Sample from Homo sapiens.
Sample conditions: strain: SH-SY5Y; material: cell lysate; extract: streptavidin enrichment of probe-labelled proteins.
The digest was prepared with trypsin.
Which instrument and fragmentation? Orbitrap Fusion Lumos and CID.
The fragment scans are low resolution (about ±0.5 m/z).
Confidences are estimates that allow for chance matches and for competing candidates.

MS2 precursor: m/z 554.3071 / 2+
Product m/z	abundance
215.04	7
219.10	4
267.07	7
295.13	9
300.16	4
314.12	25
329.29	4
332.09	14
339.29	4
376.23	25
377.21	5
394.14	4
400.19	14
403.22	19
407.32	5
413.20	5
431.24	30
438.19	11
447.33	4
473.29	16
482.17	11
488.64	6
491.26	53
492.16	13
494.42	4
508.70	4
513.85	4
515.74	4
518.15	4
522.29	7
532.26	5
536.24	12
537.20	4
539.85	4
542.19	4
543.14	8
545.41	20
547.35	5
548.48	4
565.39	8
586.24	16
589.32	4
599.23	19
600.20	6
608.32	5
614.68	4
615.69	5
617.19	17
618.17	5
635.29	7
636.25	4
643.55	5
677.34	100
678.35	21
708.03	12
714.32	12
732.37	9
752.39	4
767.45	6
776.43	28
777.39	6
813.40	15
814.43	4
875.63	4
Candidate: MTVVWDK(+229.16)
Posterior probability: 99%
Chemical formula: C48[13C]4H83N10[15N]O13S; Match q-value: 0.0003; Taxon: Homo sapiens; Neutral mass: 1106.600 Da; Order not fixed by the main ion series: M1-T2
Peak annotations:
m/z 215.04: b2-H2O
m/z 314.12: b3-H2O
m/z 332.09: b3
m/z 376.23: y1
m/z 377.21: y1 isotope
m/z 403.22: a4
m/z 413.20: b4-H2O
m/z 431.24: b4
m/z 438.19: y5^2
m/z 473.29: y2-H2O
m/z 491.26: y2
m/z 492.16: y2 isotope
m/z 545.41: precursor-H2O^2
m/z 589.32: a5
m/z 599.23: b5-H2O
m/z 600.20: b5-H2O isotope
m/z 617.19: b5
m/z 618.17: b5 isotope
m/z 677.34: y3
m/z 678.35: y3 isotope
m/z 714.32: b6-H2O
m/z 732.37: b6
m/z 776.43: y4
m/z 777.39: y4 isotope